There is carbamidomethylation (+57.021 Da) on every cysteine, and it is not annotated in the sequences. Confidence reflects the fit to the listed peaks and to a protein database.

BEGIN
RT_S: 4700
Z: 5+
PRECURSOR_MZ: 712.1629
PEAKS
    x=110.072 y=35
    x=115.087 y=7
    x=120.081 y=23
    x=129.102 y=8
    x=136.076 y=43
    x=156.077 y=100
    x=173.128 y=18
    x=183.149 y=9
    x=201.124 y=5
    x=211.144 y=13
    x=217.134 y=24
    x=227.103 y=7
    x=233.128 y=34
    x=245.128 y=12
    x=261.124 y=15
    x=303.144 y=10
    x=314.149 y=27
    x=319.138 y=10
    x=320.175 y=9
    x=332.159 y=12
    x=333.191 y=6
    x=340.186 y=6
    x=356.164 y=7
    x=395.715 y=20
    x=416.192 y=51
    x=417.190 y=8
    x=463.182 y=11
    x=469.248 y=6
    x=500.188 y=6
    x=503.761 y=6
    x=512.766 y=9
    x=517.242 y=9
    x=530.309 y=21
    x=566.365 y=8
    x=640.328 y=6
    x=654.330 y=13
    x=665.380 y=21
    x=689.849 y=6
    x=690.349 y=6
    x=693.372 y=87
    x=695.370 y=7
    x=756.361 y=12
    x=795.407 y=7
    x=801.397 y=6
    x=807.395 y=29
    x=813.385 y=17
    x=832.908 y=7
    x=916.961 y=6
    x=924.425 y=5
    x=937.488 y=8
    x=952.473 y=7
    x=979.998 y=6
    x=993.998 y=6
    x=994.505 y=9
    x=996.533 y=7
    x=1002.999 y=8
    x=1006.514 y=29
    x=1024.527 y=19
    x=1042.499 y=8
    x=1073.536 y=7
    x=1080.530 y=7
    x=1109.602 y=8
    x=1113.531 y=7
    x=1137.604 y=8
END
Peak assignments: 156.077 y1, 693.372 b5, 416.192 y3, 136.076 Imm-Y, 110.072 Imm-H, 233.128 internal YP-CO, 807.395 y22+++, 1006.514 b8-H2O, 314.149 internal PFS-H2O, 217.134 internal PF-CO, 120.081 Imm-F, 665.380 a5, 530.309 b4, 395.715 b6++, 1024.527 b8, 173.128 internal SL-CO, 813.385 y8, 261.124 internal YP, 211.144 internal PL, 332.159 internal PFS, 245.128 internal PF, 756.361 y7, 463.182 internal PYSD, 303.144 b2-NH3, 319.138 y2, 517.242 y4, 512.766 b8++, 183.149 internal PL-CO, 320.175 b2, 937.488 b7, 1137.604 b9, 1042.499 y10, 996.533 a8, 1080.530 y20++, 1113.531 y11, 690.349 b11-H2O++, 469.248 b7++, 503.761 b8-H2O++, 924.425 y9-NH3, 201.124 internal SL
Sequence: YRPLYPFSLPYSDFPRPLPHATQGPAATPYH
Reliability: near certain
Molecular formula: C170H238N42O43; Calculated monoisotopic mass: 3555.7728 Da; Cleavages seen: 16 of 30; Protein match: Large ribosomal subunit protein uL4m (MRPL4, Q9BYD3); Position in protein: 280-310; Protein's organism: Homo sapiens; Order not shown by the fragments: Y1-R2, P3-L4, P10-Y11, S12-H20, T22-Q23, P25-A27

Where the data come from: The analysed material came from Homo sapiens. Experimental condition: material: colon tissue; method: LC-MS/MS, Q Exactive HF. Spectra were acquired by HCD fragmentation.